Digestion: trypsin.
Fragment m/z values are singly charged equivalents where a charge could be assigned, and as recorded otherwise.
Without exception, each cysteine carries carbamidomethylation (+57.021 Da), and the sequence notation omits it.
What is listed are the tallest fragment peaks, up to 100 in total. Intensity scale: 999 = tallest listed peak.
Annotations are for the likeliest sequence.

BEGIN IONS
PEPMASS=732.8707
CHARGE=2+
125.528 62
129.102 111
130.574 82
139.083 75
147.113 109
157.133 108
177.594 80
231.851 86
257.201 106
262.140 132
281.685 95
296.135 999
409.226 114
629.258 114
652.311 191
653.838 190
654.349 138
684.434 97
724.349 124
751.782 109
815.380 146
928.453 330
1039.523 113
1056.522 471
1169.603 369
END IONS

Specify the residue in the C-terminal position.
K, lysine.

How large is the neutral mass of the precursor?
1463.727 Da, obtained as 2 × (m/z − 1.00728).

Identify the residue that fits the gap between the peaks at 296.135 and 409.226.
Gap: 113.091 | Match: leucine or isoleucine (L/I) | Residue mass: 113.084

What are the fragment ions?
147.113 is y1 +K, 262.140 is y2 +D, 652.311 is y6, 815.380 is y7 +Y, 928.453 is y8 +L, 1056.522 is y9 +Q, 1169.603 is y10 +L, 653.838 is y11++ +H, 296.135 is b3 +TGH, 409.226 is b4 +L, 129.102 is y1-H2O, 724.349 is precursor-NH3++

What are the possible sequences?
TGHLQLYSTTTDK (99%)

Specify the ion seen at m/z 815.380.
m/z 815.380 = y7; the last 7 residues (YSTTTDK), charge 1+.

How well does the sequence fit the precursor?
Using the theoretical m/z of 732.8701, one obtains an error of +0.8 ppm.